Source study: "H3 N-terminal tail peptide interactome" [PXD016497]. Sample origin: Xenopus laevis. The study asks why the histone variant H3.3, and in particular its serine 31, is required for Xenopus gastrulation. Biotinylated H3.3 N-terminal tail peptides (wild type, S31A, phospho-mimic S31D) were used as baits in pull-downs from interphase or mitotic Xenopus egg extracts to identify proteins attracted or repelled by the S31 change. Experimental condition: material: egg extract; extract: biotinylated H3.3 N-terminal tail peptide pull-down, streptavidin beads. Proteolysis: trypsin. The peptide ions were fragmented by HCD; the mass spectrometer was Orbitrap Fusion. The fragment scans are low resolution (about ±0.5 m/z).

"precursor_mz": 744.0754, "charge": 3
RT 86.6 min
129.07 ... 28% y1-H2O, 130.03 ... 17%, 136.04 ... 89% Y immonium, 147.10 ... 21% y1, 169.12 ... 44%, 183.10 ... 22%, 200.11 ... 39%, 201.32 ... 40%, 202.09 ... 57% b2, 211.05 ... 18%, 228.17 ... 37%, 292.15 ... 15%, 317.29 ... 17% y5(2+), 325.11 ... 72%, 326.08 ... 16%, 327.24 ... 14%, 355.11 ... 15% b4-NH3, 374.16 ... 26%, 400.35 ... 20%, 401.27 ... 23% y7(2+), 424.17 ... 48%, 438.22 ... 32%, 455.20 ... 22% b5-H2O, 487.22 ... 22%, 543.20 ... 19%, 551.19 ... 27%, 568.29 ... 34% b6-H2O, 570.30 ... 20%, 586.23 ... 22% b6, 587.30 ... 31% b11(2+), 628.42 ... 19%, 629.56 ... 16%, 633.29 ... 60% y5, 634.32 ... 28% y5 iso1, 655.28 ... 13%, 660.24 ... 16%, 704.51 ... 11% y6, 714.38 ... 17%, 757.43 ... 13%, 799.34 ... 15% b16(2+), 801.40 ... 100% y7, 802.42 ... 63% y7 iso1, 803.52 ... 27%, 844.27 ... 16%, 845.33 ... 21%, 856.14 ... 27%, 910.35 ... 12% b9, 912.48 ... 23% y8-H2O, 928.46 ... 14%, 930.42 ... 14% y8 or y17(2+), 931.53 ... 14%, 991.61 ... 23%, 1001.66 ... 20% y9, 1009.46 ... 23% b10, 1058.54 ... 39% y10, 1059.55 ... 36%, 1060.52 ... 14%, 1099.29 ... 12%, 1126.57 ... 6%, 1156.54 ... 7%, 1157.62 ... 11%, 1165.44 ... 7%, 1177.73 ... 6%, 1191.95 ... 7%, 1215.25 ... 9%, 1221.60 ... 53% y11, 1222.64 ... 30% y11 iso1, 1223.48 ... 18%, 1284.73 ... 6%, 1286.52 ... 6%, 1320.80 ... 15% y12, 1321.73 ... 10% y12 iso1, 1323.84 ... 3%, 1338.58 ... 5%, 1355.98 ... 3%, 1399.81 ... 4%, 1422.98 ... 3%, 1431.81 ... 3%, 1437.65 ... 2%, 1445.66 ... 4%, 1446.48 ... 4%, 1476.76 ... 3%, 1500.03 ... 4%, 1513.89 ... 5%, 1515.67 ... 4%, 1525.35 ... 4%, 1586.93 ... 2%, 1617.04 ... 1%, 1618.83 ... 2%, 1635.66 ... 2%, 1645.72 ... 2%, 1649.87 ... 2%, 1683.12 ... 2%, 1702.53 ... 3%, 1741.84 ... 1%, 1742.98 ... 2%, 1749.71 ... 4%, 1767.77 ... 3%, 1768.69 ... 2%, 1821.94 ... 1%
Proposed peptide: SNLGTIPVQVYGAEPAPIYIK
Match confidence: 99%
Formula: C104H164N24O30 | Precursor error: -0.1 ppm | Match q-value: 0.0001 | Protein's organism: Xenopus laevis | Order not fixed by the main ion series: S1-N2, L3-I6, P7-Q9, A13-E14, P17-I20